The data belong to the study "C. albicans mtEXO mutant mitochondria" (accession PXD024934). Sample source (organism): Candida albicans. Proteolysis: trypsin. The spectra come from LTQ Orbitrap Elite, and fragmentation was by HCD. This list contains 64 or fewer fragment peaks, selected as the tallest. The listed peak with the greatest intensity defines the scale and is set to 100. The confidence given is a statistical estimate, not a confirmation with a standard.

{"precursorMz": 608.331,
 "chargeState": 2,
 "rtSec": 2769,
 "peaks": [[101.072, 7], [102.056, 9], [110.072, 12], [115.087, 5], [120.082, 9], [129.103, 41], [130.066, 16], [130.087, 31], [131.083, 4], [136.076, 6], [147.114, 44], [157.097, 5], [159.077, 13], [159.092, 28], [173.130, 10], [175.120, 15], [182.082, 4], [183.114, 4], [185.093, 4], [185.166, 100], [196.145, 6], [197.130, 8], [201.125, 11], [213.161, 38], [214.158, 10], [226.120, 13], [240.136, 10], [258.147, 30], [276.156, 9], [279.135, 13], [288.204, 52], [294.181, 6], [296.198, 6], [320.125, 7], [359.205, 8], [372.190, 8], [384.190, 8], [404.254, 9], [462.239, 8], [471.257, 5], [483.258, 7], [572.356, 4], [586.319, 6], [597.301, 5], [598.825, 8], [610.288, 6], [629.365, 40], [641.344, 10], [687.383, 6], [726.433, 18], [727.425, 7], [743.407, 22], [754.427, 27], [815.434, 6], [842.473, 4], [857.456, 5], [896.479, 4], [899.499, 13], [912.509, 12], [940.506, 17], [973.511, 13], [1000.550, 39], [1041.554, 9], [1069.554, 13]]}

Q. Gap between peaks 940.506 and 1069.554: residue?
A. The residue matching the gap of 129.048 is glutamate (E), residue mass 129.043.

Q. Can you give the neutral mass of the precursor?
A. 1214.647 Da, found by subtracting 1.00728 from the m/z and multiplying the difference by 2.

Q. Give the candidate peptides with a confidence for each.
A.
#1 TTRPQGIWEK (99%)

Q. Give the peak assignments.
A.
- immonium Q, 101.072
- immonium E, 102.056
- y(1)-H2O+, 129.103
- y(1)-NH3+, 130.087
- y(1)+, 147.114
- immonium W, 159.092
- b(2)-H2O+, 185.093
- y(2)-H2O+, 258.147
- y(2)+, 276.156
- b(3)+, 359.205
- y(6)-NH3++, 372.190
- y(3)+, 462.239
- b(6)+, 641.344
- a(7)+, 726.433
- b(7)+, 754.427
- y(7)+, 857.456
- a(8)+, 912.509
- b(8)+, 940.506
- a(9)+, 1041.554
- b(9)+, 1069.554